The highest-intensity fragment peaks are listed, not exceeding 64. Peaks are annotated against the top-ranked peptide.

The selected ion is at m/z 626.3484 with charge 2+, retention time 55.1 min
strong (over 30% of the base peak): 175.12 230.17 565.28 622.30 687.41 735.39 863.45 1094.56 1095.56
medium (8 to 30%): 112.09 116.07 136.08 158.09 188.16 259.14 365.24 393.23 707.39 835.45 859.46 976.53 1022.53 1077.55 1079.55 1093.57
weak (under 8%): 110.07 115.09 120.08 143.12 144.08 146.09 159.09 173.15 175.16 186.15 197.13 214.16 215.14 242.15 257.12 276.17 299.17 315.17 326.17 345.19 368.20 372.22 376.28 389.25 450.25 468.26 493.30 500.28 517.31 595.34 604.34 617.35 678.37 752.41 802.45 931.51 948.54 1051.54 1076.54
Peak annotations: {"y1": 175.12, "y2": 276.17, "y3": 389.25, "y4": 517.31, "y6": 687.41, "y7": 802.45, "y8": 859.46, "b1": 393.23, "b2": 450.25, "b3": 565.28, "b4": 622.30, "b5": 735.39, "b6": 863.45, "b7": 976.53, "y1-NH3": 158.09, "y2-NH3": 259.14, "y3-NH3": 372.22, "y4-NH3": 500.28, "a1": 365.24, "a5": 707.39, "a6": 835.45, "a7": 948.54, "prec-H2O^2+": 617.35, "LT-H2O internal": 197.13, "IQ-CO internal": 214.16, "LT internal": 215.14, "IQ internal": 242.15, "GIQ internal": 299.17, "imm R-NH3": 112.09, "imm Y": 136.08, "intact tag": 230.17}
Best candidate: [TMT6plex]-YGDGIQLTR (99%)
Theoretical neutral mass: 1250.6822 Da
Mass error: +0.0 ppm
Intensity explained: 68%
Backbone bonds with an ion: 8 of 8
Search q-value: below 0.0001
Protein's organism: Homo sapiens
Stretches of unproven order: none

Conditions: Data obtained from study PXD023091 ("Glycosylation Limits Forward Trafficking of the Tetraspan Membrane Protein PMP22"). Sample: Homo sapiens. Experimental condition: strain: HEK293; material: cell lysate; treatment: anti-myc co-immunoprecipitation (PMP22 bait); extract: anti-myc immunoprecipitate; method: TMT 6-plex, MudPIT LC-MS/MS. Digestion protease: trypsin. Ion dissociation was performed by HCD.